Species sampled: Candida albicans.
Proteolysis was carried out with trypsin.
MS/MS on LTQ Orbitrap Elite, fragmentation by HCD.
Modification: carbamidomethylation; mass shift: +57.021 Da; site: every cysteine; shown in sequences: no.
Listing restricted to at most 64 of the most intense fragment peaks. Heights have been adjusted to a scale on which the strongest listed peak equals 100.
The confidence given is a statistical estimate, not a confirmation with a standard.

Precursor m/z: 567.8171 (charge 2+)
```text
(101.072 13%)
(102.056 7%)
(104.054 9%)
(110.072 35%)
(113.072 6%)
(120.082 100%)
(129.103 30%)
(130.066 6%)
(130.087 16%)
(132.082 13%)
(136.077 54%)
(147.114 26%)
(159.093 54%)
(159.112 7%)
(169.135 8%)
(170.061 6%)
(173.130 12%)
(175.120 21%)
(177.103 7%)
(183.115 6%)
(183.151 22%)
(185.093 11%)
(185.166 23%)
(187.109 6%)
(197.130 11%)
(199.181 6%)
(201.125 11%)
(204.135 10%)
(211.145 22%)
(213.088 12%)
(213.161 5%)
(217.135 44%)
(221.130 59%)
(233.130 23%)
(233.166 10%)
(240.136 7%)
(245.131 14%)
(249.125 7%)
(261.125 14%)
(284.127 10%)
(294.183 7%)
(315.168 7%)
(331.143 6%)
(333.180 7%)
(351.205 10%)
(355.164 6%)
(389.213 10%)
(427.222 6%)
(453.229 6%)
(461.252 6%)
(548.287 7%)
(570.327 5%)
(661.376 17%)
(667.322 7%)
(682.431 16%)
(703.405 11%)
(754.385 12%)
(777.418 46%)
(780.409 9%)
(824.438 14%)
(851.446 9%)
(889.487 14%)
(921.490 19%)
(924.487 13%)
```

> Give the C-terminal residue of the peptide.
Lysine (K)

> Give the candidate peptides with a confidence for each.
LPFPLTDGFK
Assignment confidence: 99%

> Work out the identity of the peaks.
m/z 120.082: F immonium
m/z 777.418: y7
m/z 129.103: y1-H2O
m/z 147.114: y1
m/z 211.145: b2
m/z 183.151: a2
m/z 130.087: y1-NH3
m/z 924.487: y8
m/z 351.205: y3
m/z 389.213: y7²⁺
m/z 294.183: y2
m/z 427.222: internal PLTD
Probable second peptide in the scan: VIPYLELMR (2+), giving y1 175.120, b2 213.161, y4 548.287, y5 661.376, y6 824.438, y7 921.490